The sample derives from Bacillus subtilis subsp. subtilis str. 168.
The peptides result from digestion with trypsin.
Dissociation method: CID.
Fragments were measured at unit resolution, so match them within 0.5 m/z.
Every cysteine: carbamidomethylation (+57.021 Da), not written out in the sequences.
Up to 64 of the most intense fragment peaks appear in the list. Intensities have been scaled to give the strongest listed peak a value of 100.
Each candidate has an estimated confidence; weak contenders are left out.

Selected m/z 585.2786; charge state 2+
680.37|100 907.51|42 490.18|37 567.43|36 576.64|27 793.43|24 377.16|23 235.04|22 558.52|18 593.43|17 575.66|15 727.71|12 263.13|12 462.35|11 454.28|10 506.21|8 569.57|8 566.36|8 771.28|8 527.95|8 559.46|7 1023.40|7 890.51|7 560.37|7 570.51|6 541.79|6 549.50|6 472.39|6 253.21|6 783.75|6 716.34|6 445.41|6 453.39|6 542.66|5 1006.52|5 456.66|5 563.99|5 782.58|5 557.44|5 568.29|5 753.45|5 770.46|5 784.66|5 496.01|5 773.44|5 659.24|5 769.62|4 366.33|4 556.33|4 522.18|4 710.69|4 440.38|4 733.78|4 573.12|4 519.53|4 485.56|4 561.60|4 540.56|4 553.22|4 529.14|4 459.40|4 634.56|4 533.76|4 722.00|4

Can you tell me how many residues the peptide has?
The peptide has 10 residues.

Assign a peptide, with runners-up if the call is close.
DFNLSSDLMK, 0.99

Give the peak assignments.
y4: 506.21
y5: 593.43
y6: 680.37
y7: 793.43
y8: 907.51
y8++: 454.28
b2: 263.13
b3: 377.16
b4: 490.18
b9: 1023.40
y8-NH3: 890.51
b9-NH3: 1006.52
a2: 235.04
a4: 462.35

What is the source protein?
DEAD-box ATP-dependent RNA helicase CshA (cshA, P96614), residues 7 to 16.

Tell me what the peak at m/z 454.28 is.
The peak at m/z 454.28 is y8++: the last 8 residues (NLSSDLMK), charge 2+.

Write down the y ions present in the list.
y4, y5, y6, y7 and y8.

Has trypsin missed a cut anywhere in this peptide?
No, none.